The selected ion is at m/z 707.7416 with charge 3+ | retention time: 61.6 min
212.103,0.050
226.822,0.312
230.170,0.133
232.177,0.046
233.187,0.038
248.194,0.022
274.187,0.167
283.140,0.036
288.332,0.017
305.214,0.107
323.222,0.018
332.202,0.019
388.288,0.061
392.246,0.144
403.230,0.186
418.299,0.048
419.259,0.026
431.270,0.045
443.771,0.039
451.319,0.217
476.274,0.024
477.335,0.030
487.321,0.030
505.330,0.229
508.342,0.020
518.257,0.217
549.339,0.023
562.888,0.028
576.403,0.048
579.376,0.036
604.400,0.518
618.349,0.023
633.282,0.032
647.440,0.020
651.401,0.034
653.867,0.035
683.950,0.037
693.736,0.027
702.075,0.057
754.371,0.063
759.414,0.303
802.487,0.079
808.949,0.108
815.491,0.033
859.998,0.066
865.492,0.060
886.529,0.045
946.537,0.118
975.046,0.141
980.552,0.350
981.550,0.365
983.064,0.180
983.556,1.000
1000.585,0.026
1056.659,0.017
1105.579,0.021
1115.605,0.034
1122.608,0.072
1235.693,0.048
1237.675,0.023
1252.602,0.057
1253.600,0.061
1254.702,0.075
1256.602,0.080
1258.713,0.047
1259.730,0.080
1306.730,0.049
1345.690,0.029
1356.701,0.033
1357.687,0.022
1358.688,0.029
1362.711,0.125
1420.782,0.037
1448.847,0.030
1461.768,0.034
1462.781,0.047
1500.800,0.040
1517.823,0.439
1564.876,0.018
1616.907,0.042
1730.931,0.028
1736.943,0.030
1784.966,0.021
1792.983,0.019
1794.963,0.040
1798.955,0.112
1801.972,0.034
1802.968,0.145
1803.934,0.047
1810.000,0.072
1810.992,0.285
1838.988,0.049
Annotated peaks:
274.19 → y2
403.23 → y3
518.26 → y4
633.28 → y5
1122.61 → y7
1235.69 → y8
618.35 → y8++
1306.73 → y9
653.87 → y9++
1420.78 → y10
1517.82 → y11
759.41 → y11++
808.95 → y12++
865.49 → y13++
392.25 → b1
505.33 → b2
604.40 → b3
815.49 → b5
886.53 → b6
802.49 → b10++
860.00 → b11++
1105.58 → y7-NH3
1500.80 → y11-NH3
487.32 → b2-H2O
477.34 → a2
576.40 → a3
283.14 → internal PNA
305.21 → cleaved tag
Top hit: (tmtpro)-SIVPNALGK(tmtpro)DDEVR
Conf.: 99%
Modified residues: a TMTpro tag on the N-terminus and a TMTpro tag on K9
Molecular formula: C80[13C]14H159N21[15N]4O29
Precursor error: -2.7 ppm
Matched intensity: 37%

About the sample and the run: Protease for the digest: trypsin. MS/MS acquired on Orbitrap Fusion Lumos.